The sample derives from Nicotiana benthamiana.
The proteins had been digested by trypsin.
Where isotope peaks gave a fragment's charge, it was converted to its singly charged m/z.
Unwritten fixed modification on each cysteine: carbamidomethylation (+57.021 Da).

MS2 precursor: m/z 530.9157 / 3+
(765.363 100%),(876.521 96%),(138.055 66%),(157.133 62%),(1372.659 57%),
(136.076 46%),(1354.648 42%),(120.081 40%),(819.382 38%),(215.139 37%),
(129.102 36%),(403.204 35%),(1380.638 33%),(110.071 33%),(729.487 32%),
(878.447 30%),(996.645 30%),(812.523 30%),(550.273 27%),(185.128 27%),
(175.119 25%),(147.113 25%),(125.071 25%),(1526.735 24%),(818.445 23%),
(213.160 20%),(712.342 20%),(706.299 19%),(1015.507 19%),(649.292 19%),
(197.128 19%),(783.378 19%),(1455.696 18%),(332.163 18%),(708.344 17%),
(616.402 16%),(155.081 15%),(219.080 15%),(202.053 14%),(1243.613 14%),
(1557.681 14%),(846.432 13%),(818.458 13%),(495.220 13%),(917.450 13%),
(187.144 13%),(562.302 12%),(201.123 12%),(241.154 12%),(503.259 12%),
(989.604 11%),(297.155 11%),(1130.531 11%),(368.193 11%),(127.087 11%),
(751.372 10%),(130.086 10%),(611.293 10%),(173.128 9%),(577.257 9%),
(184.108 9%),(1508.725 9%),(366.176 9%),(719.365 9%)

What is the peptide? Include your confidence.
AM(ox)ELDHLGGTFGGNR
ID confidence: 0.99

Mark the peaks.
110.071	Imm-H
120.081	Imm-F
155.081	b2-CH4SO
175.119	y1
219.080	b2
366.176	int(LDH)
403.204	y4
495.220	int(ELDH)
550.273	y5
649.292	b6-CH4SO
708.344	y7
765.363	y8
878.447	y9
1015.507	y10
1130.531	y11
1243.613	y12
1354.648	y13-H2O
1372.659	y13
1455.696	y14-CH4SO

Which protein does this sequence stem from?
Pre-mRNA-splicing factor 38 (LOC104227356, A0A1U7WT75, Nicotiana sylvestris), residues 51 to 65 (other genes whose proteins hold it: 2).

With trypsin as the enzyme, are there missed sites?
No, none.

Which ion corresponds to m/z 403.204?
The signal at m/z 403.204 is annotated y4: the last 4 residues (GGNR), charge 1+.

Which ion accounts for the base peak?
The ion y8 gives the peak at m/z 765.363; it corresponds to the last 8 residues (GGTFGGNR), charge 1+.